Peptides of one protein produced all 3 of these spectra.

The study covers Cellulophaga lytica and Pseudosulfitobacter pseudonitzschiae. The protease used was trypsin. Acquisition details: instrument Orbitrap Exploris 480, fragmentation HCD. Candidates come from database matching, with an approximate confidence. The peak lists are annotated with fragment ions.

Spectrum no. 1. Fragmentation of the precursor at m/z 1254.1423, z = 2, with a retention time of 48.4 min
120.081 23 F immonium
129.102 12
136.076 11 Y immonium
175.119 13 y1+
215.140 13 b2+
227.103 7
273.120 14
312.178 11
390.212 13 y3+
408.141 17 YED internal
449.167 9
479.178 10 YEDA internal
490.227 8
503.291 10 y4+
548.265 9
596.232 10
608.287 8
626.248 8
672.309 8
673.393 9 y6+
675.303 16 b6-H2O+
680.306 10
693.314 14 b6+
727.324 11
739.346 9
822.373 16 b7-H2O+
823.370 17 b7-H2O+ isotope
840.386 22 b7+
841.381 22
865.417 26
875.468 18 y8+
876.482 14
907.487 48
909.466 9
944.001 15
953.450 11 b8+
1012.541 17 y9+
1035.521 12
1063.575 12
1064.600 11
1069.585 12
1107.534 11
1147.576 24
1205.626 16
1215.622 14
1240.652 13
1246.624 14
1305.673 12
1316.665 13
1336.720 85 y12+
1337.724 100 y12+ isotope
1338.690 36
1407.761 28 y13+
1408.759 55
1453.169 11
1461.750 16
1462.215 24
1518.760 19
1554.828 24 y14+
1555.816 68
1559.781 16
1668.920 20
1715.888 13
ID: TIYEDAFIFAPNLHAMGLLTNR, 99%

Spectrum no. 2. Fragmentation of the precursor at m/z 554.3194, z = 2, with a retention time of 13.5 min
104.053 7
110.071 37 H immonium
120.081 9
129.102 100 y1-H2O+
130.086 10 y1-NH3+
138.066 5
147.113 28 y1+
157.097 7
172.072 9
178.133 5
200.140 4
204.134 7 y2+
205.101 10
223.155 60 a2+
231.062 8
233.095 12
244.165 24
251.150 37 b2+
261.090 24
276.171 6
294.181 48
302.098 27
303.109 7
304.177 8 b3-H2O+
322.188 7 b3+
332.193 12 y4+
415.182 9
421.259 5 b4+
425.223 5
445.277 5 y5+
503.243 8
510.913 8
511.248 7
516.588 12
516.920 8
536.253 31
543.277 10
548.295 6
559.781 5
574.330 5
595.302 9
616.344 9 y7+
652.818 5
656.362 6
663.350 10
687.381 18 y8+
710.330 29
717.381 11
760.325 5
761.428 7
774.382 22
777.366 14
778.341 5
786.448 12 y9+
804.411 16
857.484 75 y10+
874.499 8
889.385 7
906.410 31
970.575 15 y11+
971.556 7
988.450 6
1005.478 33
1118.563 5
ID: HIAVAGNIGAGK, 99%
Probably co-isolated: IKDDAIVENDRMNK, 3+, precursor 554.28. Ions: 543.277 -> b5+, 548.295 -> y4+, 656.362 -> b6+, 777.366 -> y6+, 906.410 -> y7+, 1005.478 -> y8+, 1118.563 -> y9+

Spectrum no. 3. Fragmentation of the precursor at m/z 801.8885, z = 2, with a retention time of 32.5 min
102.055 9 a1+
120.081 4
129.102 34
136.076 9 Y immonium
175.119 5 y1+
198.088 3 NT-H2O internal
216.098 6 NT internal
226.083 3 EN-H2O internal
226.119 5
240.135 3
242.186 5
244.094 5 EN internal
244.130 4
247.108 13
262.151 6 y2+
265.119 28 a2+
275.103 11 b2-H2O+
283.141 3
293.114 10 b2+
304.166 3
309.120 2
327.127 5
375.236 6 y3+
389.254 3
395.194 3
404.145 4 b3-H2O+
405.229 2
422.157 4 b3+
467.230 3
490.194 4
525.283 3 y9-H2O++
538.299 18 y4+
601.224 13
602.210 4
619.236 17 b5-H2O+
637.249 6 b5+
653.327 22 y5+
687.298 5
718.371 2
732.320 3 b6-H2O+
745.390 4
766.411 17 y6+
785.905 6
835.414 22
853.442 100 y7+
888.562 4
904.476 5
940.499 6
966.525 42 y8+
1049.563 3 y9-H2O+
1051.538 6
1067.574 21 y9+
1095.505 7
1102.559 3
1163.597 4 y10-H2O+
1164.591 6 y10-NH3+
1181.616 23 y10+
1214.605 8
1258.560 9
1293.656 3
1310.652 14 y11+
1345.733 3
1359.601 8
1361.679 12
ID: EYENTISIDYLSR, 99%

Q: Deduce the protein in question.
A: Deoxyadenosine kinase (Celly_1960, F0RD81, Cellulophaga lytica).

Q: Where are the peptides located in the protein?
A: HIAVAGNIGAGK (2-13), TIYEDAFIFAPNLHAMGLLTNR (80-101), EYENTISIDYLSR (143-155).

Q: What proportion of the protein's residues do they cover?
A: The peptides include 47 of the 206 residues of the protein (23%).